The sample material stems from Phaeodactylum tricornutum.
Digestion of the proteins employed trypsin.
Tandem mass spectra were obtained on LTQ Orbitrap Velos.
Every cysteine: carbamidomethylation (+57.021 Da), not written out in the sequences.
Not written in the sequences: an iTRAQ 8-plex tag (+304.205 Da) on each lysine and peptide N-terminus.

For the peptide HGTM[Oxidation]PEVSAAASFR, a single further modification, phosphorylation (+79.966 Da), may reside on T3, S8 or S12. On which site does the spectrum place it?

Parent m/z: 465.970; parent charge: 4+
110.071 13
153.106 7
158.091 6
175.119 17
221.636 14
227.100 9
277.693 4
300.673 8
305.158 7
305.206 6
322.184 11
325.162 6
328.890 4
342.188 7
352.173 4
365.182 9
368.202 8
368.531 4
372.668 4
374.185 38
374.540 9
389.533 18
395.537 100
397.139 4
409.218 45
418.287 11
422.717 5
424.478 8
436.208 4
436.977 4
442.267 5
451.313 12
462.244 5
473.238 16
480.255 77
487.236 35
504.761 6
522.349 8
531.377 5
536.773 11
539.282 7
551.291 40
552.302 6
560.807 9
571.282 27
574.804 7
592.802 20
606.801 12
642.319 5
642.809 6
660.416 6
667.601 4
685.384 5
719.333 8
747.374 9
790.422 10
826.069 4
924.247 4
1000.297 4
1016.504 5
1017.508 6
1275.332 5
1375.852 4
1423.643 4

Modification site S8, peptide HGTM[Oxidation]PEVS[Phospho]AAASFR. ion(s): y3 at 409.218, y4 at 480.255 and y5 at 551.291 | fits: S8 | does not fit: S12. The site that agrees with b4^2 at 374.185, b6^2 at 487.236 and b7^2 at 536.773 is S8 and not T3.

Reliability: 0.99
Interpreted peaks: {"110.071": "imm(H)", "158.091": "y1-NH3", "175.119": "y1", "221.636": "b1^2", "227.100": "int(PE)", "300.673": "b3^2", "305.158": "y2-NH3", "322.184": "y2", "365.182": "b4-H2O^2", "374.185": "b4^2", "409.218": "y3", "422.717": "b5^2", "442.267": "b1", "462.244": "y4-H2O", "480.255": "y4", "487.236": "b6^2", "536.773": "b7^2", "551.291": "y5", "571.282": "b8-H3PO4^2", "606.801": "b9-H3PO4^2", "642.319": "b10-H3PO4^2", "747.374": "b4", "790.422": "y8-H3PO4", "1016.504": "y10-H3PO4", "1017.508": "y10-H3PO4 M+1"}